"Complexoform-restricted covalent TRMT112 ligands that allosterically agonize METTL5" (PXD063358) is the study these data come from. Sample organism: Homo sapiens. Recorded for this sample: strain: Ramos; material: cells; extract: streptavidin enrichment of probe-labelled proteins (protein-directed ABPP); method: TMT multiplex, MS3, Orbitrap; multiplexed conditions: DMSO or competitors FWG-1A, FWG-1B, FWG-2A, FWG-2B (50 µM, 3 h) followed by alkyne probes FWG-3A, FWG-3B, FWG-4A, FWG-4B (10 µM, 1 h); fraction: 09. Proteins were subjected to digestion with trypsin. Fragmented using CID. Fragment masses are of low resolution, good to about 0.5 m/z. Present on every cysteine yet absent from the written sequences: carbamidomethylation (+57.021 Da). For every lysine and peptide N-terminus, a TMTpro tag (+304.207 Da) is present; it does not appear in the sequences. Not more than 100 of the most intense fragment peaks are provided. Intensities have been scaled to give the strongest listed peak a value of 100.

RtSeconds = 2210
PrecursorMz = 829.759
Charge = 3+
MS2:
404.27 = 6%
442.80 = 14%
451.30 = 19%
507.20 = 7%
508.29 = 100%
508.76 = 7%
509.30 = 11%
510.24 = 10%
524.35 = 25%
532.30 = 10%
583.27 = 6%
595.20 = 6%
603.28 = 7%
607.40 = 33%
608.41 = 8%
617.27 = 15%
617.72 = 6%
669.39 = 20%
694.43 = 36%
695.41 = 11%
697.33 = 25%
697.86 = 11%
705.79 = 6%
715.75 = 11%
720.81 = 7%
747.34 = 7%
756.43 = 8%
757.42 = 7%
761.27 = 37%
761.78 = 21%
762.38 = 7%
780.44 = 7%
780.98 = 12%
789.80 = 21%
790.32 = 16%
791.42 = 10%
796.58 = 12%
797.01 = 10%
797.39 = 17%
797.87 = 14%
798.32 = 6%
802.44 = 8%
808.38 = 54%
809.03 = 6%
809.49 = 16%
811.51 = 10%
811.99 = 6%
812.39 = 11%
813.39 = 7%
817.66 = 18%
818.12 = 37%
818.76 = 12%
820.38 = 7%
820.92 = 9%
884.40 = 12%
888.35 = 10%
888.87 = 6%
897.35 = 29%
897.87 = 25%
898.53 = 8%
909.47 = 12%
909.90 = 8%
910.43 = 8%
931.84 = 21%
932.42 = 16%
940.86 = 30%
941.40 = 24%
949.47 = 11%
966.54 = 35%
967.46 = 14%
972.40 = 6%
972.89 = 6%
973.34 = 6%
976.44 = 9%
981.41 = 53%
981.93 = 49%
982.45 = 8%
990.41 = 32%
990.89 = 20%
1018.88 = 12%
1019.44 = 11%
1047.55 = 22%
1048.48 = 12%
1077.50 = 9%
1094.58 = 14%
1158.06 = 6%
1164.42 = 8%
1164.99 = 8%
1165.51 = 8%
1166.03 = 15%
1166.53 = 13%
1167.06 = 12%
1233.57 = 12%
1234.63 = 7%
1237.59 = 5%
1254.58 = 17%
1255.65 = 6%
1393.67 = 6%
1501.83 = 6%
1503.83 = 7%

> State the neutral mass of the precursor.
Multiplying (m/z − 1.00728) by 3 gives a neutral mass of 2486.255 Da.

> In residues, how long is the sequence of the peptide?
Residues: 17.

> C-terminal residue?
It is lysine (K).

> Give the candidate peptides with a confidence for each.
VQHSGAYWCQGTNSVGK (prob. 0.99)

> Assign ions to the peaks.
451.30 y1 +K | 508.29 y2 +G | 607.40 y3 +V | 694.43 y4 +S | 808.38 y5 +N | 909.47 y6 +T | 966.54 y7 +G | 1094.58 y8 +Q | 1254.58 y9 +C | 720.81 y10²⁺ +W | 802.44 y11²⁺ +Y | 909.90 y14²⁺ +SGA | 404.27 b1 +V | 532.30 b2 +Q | 669.39 b3 +H | 756.43 b4 +S | 884.40 b6 +GA | 442.80 b6²⁺ | 1047.55 b7 +Y | 524.35 b7²⁺ | 1233.57 b8 +W | 617.27 b8²⁺ | 1393.67 b9 +C | 697.33 b9²⁺ | 761.27 b10²⁺ +Q | 789.80 b11²⁺ +G | 897.35 b13²⁺ +TN | 940.86 b14²⁺ +S | 990.41 b15²⁺ +V | 1018.88 b16²⁺ +G | 949.47 y7-NH3 | 1237.59 y9-NH3 | 780.98 b11-H2O²⁺ | 981.41 b15-H2O²⁺ | 695.41 y4 iso1 | 967.46 y7 iso1 | 1048.48 b7 iso1 | 1234.63 b8 iso1 | 1255.65 y9 iso1

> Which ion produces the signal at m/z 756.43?
The peak at m/z 756.43 is assigned to b4, which represents the first 4 residues (VQHS), charge 1+.

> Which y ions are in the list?
y1, y2, y3, y4, y5, y6, y7, y8, y9, y10, y11 and y14.

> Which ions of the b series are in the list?
b1, b2, b3, b4, b6, b7, b8, b9, b10, b11, b13, b14, b15 and b16.

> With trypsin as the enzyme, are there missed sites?
Count: 0.